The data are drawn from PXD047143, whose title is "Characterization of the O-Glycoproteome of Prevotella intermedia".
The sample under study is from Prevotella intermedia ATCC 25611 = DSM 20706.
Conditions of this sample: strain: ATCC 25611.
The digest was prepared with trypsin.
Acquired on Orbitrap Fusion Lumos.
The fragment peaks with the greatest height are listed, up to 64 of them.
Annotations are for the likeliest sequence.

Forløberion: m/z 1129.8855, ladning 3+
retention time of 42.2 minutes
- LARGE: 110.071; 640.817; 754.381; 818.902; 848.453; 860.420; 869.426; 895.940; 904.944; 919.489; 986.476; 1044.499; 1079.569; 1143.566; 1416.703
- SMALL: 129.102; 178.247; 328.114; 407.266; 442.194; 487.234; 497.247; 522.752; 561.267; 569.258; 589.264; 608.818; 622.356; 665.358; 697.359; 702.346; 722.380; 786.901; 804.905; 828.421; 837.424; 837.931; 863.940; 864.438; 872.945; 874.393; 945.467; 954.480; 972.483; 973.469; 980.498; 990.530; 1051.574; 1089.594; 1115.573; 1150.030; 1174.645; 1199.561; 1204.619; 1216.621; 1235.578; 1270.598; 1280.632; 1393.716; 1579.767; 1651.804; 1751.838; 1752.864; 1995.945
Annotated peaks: immonium H 110.071; y1-H2O+ 129.102; internal PDD 328.114; y3+ 407.266; internal PESQ 442.194; b8++ 487.234; b4+ 497.247; b9++ 522.752; internal PDDVAA 569.258; internal PESQF 589.264; y5+ 622.356; b11++ 640.817; b12++ 697.359; internal PESQFI 702.346; b13++ 754.381; b14++ 818.902; y7+ 848.453; b15-H2O++ 860.420; b15++ 869.426; b7+ 874.393; b16-H2O++ 895.940; b16++ 904.944; y8+ 919.489; a8+ 945.467; b8+ 973.469; b9-CH4SO+ 980.498; b17++ 986.476; y9+ 990.530; b9+ 1044.499; b10-CH4SO+ 1079.569; y10+ 1089.594; a10+ 1115.573; b10+ 1143.566; b20++ 1150.030; b21++ 1199.561; y11+ 1204.619; b11-CH4SO+ 1216.621; b23++ 1270.598; b11+ 1280.632; b12+ 1393.716; y13+ 1416.703; y14+ 1579.767; y16+ 1751.838
Ranked matches:
1. RQPDMVM[+15.9949]VAVHLNETAYPDDVAAPESQFIK (moderate)
2. RQPDM[+15.9949]VMVAVHLNETAYPDDVAAPESQFIK (very low)
Precursor neutral mass: 3386.635 Da